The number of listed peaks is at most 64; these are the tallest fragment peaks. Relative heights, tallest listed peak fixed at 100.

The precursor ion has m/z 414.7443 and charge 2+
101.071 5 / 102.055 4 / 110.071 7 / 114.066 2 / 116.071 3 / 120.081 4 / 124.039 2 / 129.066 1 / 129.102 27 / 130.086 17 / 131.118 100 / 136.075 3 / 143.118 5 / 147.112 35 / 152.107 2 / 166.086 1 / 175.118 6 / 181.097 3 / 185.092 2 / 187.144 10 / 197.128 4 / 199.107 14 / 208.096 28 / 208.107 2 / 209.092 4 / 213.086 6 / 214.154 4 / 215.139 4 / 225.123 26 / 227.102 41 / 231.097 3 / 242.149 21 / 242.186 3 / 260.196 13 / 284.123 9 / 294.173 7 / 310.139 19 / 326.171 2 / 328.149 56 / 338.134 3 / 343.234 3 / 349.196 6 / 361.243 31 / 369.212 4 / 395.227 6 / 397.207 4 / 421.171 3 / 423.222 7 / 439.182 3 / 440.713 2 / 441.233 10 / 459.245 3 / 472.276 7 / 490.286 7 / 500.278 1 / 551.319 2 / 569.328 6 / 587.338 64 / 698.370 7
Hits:
1. LQPETLK (99%)
Mods: none
Chemical formula: C37H65N9O12
Calculated monoisotopic mass: 827.4753 Da
Precursor mass error: -1.5 ppm
Share of listed intensity explained: 55%
Bonds covered: 5 of 6
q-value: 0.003
Precursor neutral mass: 827.474 Da
Peptide ends: one end was not made by the enzyme
Stretches of unproven order: L1-Q2
Fragment matches: immonium Q at 101.071; immonium E at 102.055; y1-18 at 129.102; y1-17 at 130.086; y1 at 147.112; a2 at 214.154; b2-17 at 225.123; b2 at 242.149; y2-18 at 242.186; y2 at 260.196; y5^2 at 294.173; PET-18 internal at 310.139; PET internal at 328.149; y3-18 at 343.234; y6-18^2 at 349.196; y3 at 361.243; PETL internal at 441.233; y4-18 at 472.276; y4 at 490.286; y5-18 at 569.328; y5 at 587.338; y6-17 at 698.370

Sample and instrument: The sample was obtained from Rattus norvegicus. Recorded for this sample: method: nanoLC-MS/MS, data-dependent acquisition, label-free. Enzymatic digestion was performed using trypsin.